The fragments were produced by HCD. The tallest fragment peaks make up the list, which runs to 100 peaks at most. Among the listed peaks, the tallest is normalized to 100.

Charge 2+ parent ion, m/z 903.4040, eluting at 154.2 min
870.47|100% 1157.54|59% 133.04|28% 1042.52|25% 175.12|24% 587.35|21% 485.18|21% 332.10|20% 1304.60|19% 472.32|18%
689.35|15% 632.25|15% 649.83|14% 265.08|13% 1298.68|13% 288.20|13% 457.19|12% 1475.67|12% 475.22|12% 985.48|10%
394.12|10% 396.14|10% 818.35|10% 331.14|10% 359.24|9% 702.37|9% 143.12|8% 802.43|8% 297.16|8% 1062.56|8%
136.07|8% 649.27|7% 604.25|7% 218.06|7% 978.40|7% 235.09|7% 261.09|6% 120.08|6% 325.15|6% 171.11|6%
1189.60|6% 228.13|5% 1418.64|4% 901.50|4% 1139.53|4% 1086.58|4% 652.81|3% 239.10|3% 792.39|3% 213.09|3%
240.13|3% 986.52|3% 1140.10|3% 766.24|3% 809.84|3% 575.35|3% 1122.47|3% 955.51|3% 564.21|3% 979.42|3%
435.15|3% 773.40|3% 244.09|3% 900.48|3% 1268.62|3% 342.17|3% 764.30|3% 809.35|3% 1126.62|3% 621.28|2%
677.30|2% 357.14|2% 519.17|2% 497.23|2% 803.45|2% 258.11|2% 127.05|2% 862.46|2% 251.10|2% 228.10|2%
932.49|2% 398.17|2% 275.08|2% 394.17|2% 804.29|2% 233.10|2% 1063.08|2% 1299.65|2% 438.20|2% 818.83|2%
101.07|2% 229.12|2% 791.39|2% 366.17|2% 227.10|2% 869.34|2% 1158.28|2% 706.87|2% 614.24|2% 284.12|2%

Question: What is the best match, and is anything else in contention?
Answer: GLC[+57.0215]GNFN[+0.9840]GDPADDLALR (90%)

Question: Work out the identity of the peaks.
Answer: {"870.47": "y8", "1157.54": "y11", "133.04": "imm. C(cam)", "1042.52": "y10", "175.12": "y1", "587.35": "y5", "485.18": "b5-NH3", "332.10": "internal C[+57.0215]GN", "1304.60": "y12", "472.32": "y4", "632.25": "b6-NH3", "288.20": "y2", "1475.67": "y14", "985.48": "y9", "818.35": "y15^2+", "331.14": "b3", "359.24": "y3", "702.37": "y6", "143.12": "a2", "649.27": "b6", "218.06": "internal C[+57.0215]G", "120.08": "imm. F", "171.11": "b2", "1418.64": "y13", "1139.53": "y11-H2O", "652.81": "y12^2+", "213.09": "internal DP", "809.84": "y15-NH3^2+", "435.15": "internal FN[+0.9840]GD", "773.40": "y7", "764.30": "b7", "809.35": "y15-H2O^2+", "804.29": "b8-NH3", "229.12": "internal DL", "284.12": "internal DPA"}

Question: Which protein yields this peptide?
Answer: IgGFc-binding protein (FCGBP, Q9Y6R7), residues 1001 to 1017.

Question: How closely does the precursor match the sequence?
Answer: Theory gives m/z 903.4098; the error is then -6.4 ppm.

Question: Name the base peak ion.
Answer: The signal at m/z 870.47 corresponds to y8, namely the last 8 residues (PADDLALR), charge 1+.

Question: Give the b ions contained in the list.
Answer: b2, b3, b6 and b7.